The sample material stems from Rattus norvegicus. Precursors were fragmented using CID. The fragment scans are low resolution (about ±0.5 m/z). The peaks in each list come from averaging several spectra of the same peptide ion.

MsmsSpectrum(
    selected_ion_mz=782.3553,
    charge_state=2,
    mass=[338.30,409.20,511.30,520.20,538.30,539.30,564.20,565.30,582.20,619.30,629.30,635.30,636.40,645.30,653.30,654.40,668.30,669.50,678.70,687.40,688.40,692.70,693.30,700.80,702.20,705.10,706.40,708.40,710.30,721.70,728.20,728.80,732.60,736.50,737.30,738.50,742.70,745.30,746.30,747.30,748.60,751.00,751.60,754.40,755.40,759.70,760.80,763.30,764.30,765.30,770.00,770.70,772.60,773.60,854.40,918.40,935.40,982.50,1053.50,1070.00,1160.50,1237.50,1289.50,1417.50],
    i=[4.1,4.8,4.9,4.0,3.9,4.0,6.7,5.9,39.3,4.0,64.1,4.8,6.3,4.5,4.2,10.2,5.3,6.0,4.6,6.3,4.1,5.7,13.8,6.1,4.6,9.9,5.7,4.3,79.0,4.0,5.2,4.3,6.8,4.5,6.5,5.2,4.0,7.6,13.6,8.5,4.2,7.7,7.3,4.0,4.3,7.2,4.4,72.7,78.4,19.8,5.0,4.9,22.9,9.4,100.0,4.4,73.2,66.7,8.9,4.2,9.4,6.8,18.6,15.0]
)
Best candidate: NPDPSAQPQPQEQQ
Confidence in the match: 99%
Next best: none found
Intensity explained: 53%
Bond coverage: 8 of 13
Residues whose order the peaks leave open: N1-D3, P4-S5, P8-Q9, P10-Q11
Interpreted peaks:
* 629.30 = y5
* 854.40 = y7
* 982.50 = y8
* 1053.50 = y9
* 1237.50 = y11
* 511.30 = b5
* 582.20 = b6
* 710.30 = b7
* 935.40 = b9
* 1160.50 = b11
* 1289.50 = b12
* 1417.50 = b13
* 564.20 = b6-18
* 693.30 = b7-17
* 918.40 = b9-17